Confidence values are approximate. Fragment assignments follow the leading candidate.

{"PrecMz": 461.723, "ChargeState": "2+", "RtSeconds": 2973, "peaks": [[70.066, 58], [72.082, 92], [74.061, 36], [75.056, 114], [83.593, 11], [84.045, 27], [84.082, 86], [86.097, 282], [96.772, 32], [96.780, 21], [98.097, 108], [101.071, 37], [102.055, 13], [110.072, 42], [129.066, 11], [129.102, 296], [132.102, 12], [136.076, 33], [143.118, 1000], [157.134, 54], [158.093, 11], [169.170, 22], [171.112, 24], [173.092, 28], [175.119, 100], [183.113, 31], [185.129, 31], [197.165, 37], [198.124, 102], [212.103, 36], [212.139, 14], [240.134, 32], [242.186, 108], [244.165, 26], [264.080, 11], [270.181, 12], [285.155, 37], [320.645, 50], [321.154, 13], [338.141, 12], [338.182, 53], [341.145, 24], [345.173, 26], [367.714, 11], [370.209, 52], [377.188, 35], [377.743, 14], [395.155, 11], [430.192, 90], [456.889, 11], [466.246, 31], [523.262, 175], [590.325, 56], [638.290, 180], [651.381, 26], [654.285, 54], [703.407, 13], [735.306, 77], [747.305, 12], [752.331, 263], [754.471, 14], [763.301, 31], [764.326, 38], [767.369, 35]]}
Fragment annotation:
m/z 175.119: y(1) +R
m/z 338.182: y(2) +Y
m/z 523.262: y(4) +GQ
m/z 638.290: y(5) +D
m/z 752.331: y(6) +N
m/z 171.112: b(1) +(cam)-I
m/z 285.155: b(2) +N
m/z 158.093: y(1)-NH3
m/z 321.154: y(2)-NH3
m/z 735.306: y(6)-NH3
m/z 143.118: a(1)
m/z 84.045: Q-NH3 immonium
m/z 86.097: L/I immonium
m/z 101.071: Q immonium
m/z 136.076: Y immonium
Rank 1: (cam)-INDGQYR - 90%
Calculated mass: 921.4304 Da | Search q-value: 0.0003 | Order not shown by the fragments: G4-Q5

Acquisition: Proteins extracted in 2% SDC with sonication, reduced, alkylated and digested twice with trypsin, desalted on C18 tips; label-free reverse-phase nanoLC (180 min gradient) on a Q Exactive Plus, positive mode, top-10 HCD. Protein cleavage by trypsin. These are HCD spectra.